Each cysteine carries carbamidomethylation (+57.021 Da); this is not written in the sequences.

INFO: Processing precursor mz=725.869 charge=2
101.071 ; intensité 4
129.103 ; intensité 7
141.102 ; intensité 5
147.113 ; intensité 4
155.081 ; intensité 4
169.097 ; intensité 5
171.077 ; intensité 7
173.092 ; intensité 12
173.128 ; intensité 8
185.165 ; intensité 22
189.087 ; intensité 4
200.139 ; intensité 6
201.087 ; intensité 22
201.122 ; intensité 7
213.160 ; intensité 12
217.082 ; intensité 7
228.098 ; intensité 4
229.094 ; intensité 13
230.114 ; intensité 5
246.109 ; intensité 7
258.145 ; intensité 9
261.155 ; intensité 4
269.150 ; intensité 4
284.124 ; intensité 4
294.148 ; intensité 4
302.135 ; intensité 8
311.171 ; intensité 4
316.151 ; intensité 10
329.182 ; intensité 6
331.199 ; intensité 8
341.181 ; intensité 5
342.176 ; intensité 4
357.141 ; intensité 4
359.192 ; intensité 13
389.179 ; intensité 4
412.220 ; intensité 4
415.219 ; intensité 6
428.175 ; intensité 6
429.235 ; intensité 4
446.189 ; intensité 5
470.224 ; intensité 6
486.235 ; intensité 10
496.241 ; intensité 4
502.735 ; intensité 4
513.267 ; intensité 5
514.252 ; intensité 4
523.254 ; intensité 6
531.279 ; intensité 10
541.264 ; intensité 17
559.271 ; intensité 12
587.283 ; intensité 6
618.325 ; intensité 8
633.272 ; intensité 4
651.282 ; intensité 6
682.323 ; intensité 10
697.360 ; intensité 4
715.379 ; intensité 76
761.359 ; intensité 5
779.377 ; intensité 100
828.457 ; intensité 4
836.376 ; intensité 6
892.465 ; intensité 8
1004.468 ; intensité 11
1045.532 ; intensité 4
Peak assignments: 147.113: y1 +K | 294.148: y2 +M(ox) | 682.323: y5 +PYQ | 779.377: y6 +P | 892.465: y7 +I | 201.087: b2 +AE | 302.135: b3 +T | 446.189: b5 +SG | 559.271: b6 +L | 129.103: y1-H2O | 618.325: y5-CH4SO | 715.379: y6-CH4SO | 828.457: y7-CH4SO | 1045.532: y9-NH3 | 284.124: b3-H2O | 428.175: b5-H2O | 541.264: b6-H2O | 173.092: a2 | 531.279: a6 | 228.098: TSG-H2O internal | 246.109: TSG internal | 258.145: SGL internal | 359.192: TSGL internal | 389.179: PYQ internal | 486.235: PPYQ internal | 633.272: PPYQM(ox) internal | 101.071: imm Q
ID: AETSGLIPPYQM(ox)K
Assignment confidence: almost certain
Modifications: oxidation on M12; Elemental formula: C64H103N15O21S; Calculated mass: 1449.7174 Da; Matched intensity: 62%

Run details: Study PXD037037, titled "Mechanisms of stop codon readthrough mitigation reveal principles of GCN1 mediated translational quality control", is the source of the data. The study's record names Caenorhabditis elegans and Homo sapiens. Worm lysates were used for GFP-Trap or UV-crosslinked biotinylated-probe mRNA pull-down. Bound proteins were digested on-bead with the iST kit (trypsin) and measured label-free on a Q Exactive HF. The proteins underwent trypsin digestion. Peptides were fragmented with HCD and the spectra were recorded on Q Exactive HF.